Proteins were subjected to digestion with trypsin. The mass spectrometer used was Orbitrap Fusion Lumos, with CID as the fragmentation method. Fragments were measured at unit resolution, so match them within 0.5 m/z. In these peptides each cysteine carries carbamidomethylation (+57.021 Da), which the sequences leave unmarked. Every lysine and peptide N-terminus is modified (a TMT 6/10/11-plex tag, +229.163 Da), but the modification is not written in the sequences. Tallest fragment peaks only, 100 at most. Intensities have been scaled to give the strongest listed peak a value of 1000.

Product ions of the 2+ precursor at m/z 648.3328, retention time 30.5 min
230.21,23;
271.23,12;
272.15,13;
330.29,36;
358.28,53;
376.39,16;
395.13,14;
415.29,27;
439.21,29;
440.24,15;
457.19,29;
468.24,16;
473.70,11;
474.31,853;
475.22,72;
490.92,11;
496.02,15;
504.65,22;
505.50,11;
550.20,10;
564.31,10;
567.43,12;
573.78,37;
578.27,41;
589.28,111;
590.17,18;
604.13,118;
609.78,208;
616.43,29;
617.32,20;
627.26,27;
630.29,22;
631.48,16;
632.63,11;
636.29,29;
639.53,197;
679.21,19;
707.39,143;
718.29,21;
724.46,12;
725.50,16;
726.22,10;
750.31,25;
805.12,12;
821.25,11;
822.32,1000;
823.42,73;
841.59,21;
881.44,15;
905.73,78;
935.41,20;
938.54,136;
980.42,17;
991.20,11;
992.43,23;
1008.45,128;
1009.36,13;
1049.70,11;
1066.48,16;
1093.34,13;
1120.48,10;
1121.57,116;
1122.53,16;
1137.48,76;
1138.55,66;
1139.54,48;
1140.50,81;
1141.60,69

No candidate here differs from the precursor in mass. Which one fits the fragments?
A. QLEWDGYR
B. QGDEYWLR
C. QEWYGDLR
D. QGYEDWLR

Answer: D
Matching the b and y ions to the spectrum gives 4 for A, 8 for B, 5 for C and 12 for D.

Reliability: very strong
Fragment ions:
330.29 a(1)
358.28 b(1)
415.29 b(2)
457.19 y(3)-NH3
474.31 y(3)
475.22 y(3) iso1
578.27 b(3)
589.28 y(4)
590.17 y(4) iso1
639.53 p-H2O^2
707.39 b(4)
718.29 y(5)
822.32 b(5)
823.42 b(5) iso1
938.54 y(7)
1008.45 b(6)
1009.36 b(6) iso1
1121.57 b(7)
1122.53 b(7) iso1